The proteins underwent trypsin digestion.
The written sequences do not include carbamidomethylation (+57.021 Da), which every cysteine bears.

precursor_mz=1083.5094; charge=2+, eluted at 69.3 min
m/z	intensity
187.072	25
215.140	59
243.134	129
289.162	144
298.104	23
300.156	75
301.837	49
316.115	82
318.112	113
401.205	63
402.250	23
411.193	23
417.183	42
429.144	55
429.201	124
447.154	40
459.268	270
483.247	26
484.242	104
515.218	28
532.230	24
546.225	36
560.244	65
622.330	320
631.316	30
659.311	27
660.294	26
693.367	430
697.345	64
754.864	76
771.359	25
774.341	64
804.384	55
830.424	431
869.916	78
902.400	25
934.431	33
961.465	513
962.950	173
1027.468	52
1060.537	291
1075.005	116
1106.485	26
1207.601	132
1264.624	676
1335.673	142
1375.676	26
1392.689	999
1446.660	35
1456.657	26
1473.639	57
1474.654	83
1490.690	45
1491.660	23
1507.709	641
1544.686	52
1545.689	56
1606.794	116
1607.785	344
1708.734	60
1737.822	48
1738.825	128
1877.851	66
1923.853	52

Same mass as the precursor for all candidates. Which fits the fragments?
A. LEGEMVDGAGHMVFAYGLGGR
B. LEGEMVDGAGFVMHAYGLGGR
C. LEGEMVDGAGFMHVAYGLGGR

Best fit: B

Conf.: 99%
What each peak is:
ion	m/z
int(EG)	187.072
a2	215.140
b2	243.134
y3	289.162
int(EGE-H2O)	298.104
b3	300.156
int(EGE)	316.115
int(GEM)	318.112
a4	401.205
y4	402.250
b4-H2O	411.193
int(GEMV)	417.183
b4	429.201
int(EGEM)	447.154
y5	459.268
b5	560.244
y6	622.330
a6	631.316
b6	659.311
y7	693.367
b7	774.341
y8	830.424
b9	902.400
y9	961.465
y10	1060.537
parent-NH3++	1075.005
b11	1106.485
y11	1207.601
y12	1264.624
y13	1335.673
y14-NH3	1375.676
y14	1392.689
b14	1473.639
b14 M+1	1474.654
y15-NH3	1490.690
y15	1507.709
b15	1544.686
b15 M+1	1545.689
y16	1606.794
y17	1737.822
b18	1877.851
y19	1923.853